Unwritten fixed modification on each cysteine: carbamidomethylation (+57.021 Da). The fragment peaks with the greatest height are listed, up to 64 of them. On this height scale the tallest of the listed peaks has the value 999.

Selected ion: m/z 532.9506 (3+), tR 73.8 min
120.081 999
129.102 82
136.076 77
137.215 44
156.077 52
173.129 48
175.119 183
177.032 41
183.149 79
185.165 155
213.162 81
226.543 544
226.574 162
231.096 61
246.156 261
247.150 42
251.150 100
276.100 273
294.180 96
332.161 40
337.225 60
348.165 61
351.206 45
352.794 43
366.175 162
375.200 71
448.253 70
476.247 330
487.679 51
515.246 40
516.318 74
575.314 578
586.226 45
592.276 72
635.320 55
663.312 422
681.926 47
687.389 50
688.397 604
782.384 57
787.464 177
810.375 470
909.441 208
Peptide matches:
1. HIDPEAFVIVTEAR (99%)
Theoretical neutral mass: 1595.8308 Da
Error: -0.5 ppm
From protein: YitT family protein (CBS1_09220, A0ABX5QUA5)
Organism: Fervidobacterium changbaicum
Fragment assignments:
120.08	immonium F
688.40	y6
575.31	y5
810.38	b7
663.31	b6
476.25	y4
246.16	y2
909.44	b8
175.12	y1
787.46	y7
366.18	b3
185.17	VI-CO internal
251.15	b2
213.16	VI internal
592.28	b5
375.20	y3
348.17	b3-H2O
231.10	TE internal
782.38	a7
332.16	b6++

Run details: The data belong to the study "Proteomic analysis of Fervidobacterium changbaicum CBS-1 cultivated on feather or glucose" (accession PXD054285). The sample under study is from Fervidobacterium changbaicum. The sample: strain: CBS-1; genome: CP026721. Protease: trypsin. The spectra were recorded on Orbitrap Exploris 480.